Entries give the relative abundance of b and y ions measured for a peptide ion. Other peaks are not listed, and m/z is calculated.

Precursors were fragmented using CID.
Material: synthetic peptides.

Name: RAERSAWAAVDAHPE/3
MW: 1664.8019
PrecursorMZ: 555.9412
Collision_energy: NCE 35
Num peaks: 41
179.098 1 b3++
227.108 1 y4++
228.146 1 b2+
245.113 37 y2+
257.148 1 b4++
300.664 1 b5++
334.156 1 y6++
336.183 1 b6++
357.188 1 b3+
382.172 1 y3+
405.193 1 y8++
429.222 1 b7++
453.209 21 y4+
464.741 1 b8++
498.233 1 y9++
500.260 2 b9++
513.289 7 b4+
533.751 2 y10++
549.794 1 b10++
568.236 1 y5+
577.267 1 y11++
607.307 78 b11++
642.826 22 b12++
655.318 2 y12++
667.305 2 y6+
671.358 1 b6+
711.355 100 b13++
719.839 1 y13++
738.342 1 y7+
755.358 1 y14++
759.882 3 b14++
809.379 1 y8+
857.438 1 b7+
928.475 1 b8+
995.458 1 y9+
999.512 1 b9+
1066.495 1 y10+
1098.580 1 b10+
1153.527 1 y11+
1213.607 1 b11+
1284.644 1 b12+

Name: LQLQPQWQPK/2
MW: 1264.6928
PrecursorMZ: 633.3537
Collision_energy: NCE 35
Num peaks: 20
242.150 28 b2+
244.166 6 y2+
355.234 15 b3+
372.224 7 y3+
392.211 1 y6++
456.240 1 y7++
483.293 22 b4+
512.782 5 y8++
558.303 4 y4+
576.812 3 y9++
580.345 1 b5+
686.362 1 y5+
708.404 2 b6+
783.415 100 y6+
894.483 11 b7+
911.473 20 y7+
1022.542 12 b8+
1024.557 44 y8+
1119.595 1 b9+
1152.616 1 y9+

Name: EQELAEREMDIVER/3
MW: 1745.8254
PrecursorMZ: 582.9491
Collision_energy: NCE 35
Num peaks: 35
175.119 2 y1+
202.119 1 y3++
258.108 3 b2+
258.661 3 y4++
304.162 6 y2+
316.174 2 y5++
381.694 4 y6++
387.151 1 b3+
403.230 25 y3+
428.712 1 b7++
446.216 1 y7++
493.233 1 b8++
500.235 1 b4+
516.314 17 y4+
524.266 20 y8++
558.753 1 b9++
571.272 9 b5+
588.788 15 y9++
616.267 5 b10++
624.306 100 y10++
631.341 34 y5+
672.809 2 b11++
680.848 25 y11++
700.315 1 b6+
722.343 1 b12++
745.369 33 y12++
762.381 8 y6+
786.864 1 b13++
809.399 1 y13++
856.416 1 b7+
891.424 4 y7+
985.458 1 b8+
1047.525 1 y8+
1116.499 1 b9+
1231.526 1 b10+

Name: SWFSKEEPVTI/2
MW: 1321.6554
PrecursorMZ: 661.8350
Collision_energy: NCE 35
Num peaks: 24
233.150 20 y2+
274.119 21 b2+
332.218 1 y3+
383.182 3 b6++
408.229 1 y7++
421.187 7 b3+
429.271 48 y4+
496.230 5 b8++
508.219 3 b4+
525.279 5 y9++
545.764 13 b9++
558.313 5 y5+
596.288 100 b10++
618.319 6 y10++
636.314 5 b5+
687.356 2 y6+
765.357 5 b6+
815.451 4 y7+
894.399 63 b7+
902.483 18 y8+
991.452 2 b8+
1049.551 40 y9+
1090.520 47 b9+
1191.568 4 b10+

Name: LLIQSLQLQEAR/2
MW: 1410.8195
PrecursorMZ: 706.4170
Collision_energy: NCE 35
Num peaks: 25
227.175 10 b2+
246.156 18 y2+
340.259 6 b3+
372.704 9 y6++
375.199 43 y3+
429.246 8 y7++
468.318 24 b4+
472.762 13 y8++
503.257 48 y4+
536.791 15 y9++
555.350 46 b5+
593.333 100 y10++
616.341 58 y5+
649.875 69 y11++
668.434 88 b6+
744.400 86 y6+
796.493 37 b7+
857.484 43 y7+
909.577 37 b8+
944.516 94 y8+
1037.635 31 b9+
1072.575 50 y9+
1166.678 20 b10+
1185.659 18 y10+
1237.715 5 b11+

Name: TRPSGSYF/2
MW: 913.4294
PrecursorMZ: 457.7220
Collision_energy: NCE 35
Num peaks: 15
166.086 38 y1+
258.156 28 b2+
293.651 1 b6++
329.150 15 y2+
355.209 1 b3+
375.182 18 b7++
416.182 1 y3+
442.241 3 b4+
473.203 1 y4+
499.262 2 b5+
560.235 1 y5+
586.294 17 b6+
657.288 46 y6+
749.358 100 b7+
813.389 1 y7+

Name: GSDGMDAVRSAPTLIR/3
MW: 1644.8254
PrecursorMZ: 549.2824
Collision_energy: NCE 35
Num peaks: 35
175.119 1 y1+
201.147 1 y3++
260.088 2 b3+
288.203 1 y2+
300.197 20 y5++
317.109 1 b4+
335.716 1 y6++
379.232 1 y7++
401.287 1 y3+
445.195 7 b9++
448.150 4 b5+
457.283 6 y8++
488.711 2 b10++
502.335 4 y4+
506.817 14 y9++
524.230 100 b11++
542.335 7 y10++
563.177 1 b6+
599.388 100 y5+
623.280 2 b13++
634.214 1 b7+
665.369 7 y12++
670.425 2 y6+
679.822 1 b14++
693.880 22 y13++
733.282 2 b8+
736.364 1 b15++
751.393 49 y14++
757.457 5 y7+
794.909 1 y15++
889.383 1 b9+
913.558 1 y8+
976.415 1 b10+
1012.626 1 y9+
1047.452 8 b11+

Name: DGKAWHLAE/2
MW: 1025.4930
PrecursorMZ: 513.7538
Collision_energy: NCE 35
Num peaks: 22
148.060 3 y1+
173.056 2 b2+
219.098 19 y2+
235.124 1 y4++
301.151 4 b3+
328.164 1 y5++
332.182 8 y3+
348.167 28 b6++
372.188 12 b4+
404.709 59 b7++
427.730 16 y7++
440.227 80 b8++
456.240 100 y8++
469.241 32 y4+
558.267 25 b5+
655.320 18 y5+
695.326 38 b6+
726.357 32 y6+
808.410 39 b7+
854.452 1 y7+
879.447 9 b8+
911.473 1 y8+

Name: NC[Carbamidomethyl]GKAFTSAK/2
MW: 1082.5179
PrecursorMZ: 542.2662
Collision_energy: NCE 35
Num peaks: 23
218.150 4 y2+
266.121 2 b5++
275.081 26 b2+
277.153 2 y5++
305.182 9 y3+
332.102 14 b3+
390.179 1 b7++
405.229 5 y8++
406.230 23 y4+
433.695 2 b8++
460.197 8 b4+
469.213 4 b9++
485.245 100 y9++
531.234 7 b5+
553.298 21 y5+
624.335 71 y6+
678.303 6 b6+
752.430 14 y7+
779.350 6 b7+
809.452 92 y8+
866.383 4 b8+
937.420 14 b9+
969.482 2 y9+

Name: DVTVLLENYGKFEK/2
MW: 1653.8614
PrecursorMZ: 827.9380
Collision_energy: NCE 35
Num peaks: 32
276.155 4 y2+
316.150 13 b3+
415.219 15 b4+
423.224 19 y3+
443.227 1 y7++
507.748 2 y8++
528.303 16 b5+
551.319 7 y4+
564.290 1 y9++
608.340 19 y5+
616.830 1 b11++
620.832 17 y10++
641.387 9 b6+
670.366 19 y11++
690.364 1 b12++
720.890 47 y12++
754.885 4 b13++
770.424 20 y13++
770.429 20 b7+
771.404 26 y6+
884.472 4 b8+
885.446 52 y7+
1014.489 87 y8+
1047.536 18 b9+
1104.557 3 b10+
1127.573 100 y9+
1232.652 3 b11+
1240.657 71 y10+
1339.726 8 y11+
1379.721 10 b12+
1440.773 4 y12+
1508.763 19 b13+